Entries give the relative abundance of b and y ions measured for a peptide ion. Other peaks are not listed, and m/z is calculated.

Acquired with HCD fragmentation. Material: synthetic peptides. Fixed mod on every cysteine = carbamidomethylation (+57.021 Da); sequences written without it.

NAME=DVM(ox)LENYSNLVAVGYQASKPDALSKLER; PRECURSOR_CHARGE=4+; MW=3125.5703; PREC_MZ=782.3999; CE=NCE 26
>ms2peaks
(916.997,100.0) "y17 2+"
(831.944,86.0) "y15 2+"
(362.138,84.3) "b3"
(966.531,59.7) "y18 2+"
(881.478,45.7) "y16 2+"
(175.119,28.9) "y1"
(1028.573,25.2) "y9"
(475.222,24.2) "b4"
(922.487,21.8) "y25 3+"
(1123.611,20.7) "y21 2+"
(215.103,18.3) "b2"
(604.265,17.7) "b5"
(971.499,15.5) "y26 3+"
(841.778,14.8) "y23 3+"
(884.792,14.3) "y24 3+"
(721.902,11.0) "y13 2+"
(622.354,10.4) "y11 2+"
(657.872,9.8) "y12 2+"
(587.988,9.3) "y16 3+"
(554.965,9.2) "y15 3+"
(803.764,8.9) "y22 3+"
(682.385,8.8) "y19 3+"
(718.308,8.0) "b6"
(514.790,6.9) "y9 2+"
END

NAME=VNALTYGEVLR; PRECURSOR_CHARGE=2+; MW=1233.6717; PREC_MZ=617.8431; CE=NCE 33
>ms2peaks
(837.446,100.0) "y7"
(285.156,75.7) "b3"
(214.119,74.4) "b2"
(736.399,49.1) "y6"
(1021.568,36.9) "y9"
(950.531,36.2) "y8"
(573.336,35.0) "y5"
(175.119,10.1) "y1"
(387.271,7.1) "y3"
(1135.611,6.8) "y10"
(516.314,3.6) "y4"
(288.203,3.5) "y2"
(398.240,3.0) "b4"
(499.287,2.2) "b5"
(419.227,1.1) "y7 2+"
(719.372,1.1) "b7"
(368.703,0.6) "y6 2+"
(662.351,0.5) "b6"
(475.769,0.2) "y8 2+"
END

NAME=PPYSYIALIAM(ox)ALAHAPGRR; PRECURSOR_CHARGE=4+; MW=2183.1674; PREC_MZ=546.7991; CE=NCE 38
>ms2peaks
(792.393,100.0) "b7"
(583.814,85.4) "y11 2+"
(905.477,66.6) "b8"
(474.778,62.7) "y9 2+"
(175.119,53.0) "y1"
(608.271,52.1) "b5"
(548.296,51.9) "y10 2+"
(721.356,51.8) "b6"
(640.356,43.6) "y12 2+"
(358.176,27.1) "b3"
(445.208,22.9) "b4"
(382.717,21.8) "y7 2+"
(439.259,20.3) "y8 2+"
(696.898,18.9) "y13 2+"
(732.417,17.8) "y14 2+"
(130.085,12.8) "y3 3+"
END

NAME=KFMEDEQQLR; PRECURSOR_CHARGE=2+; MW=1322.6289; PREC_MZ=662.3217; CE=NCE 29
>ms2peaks
(1048.473,100.0) "y8"
(1195.541,87.2) "y9"
(917.432,37.1) "y7"
(788.390,25.8) "y6"
(673.363,25.5) "y5"
(175.119,24.8) "y1"
(276.171,12.8) "b2"
(544.320,12.4) "y4"
(598.274,4.6) "y9 2+"
(651.281,3.5) "b5"
(288.203,3.2) "y2"
END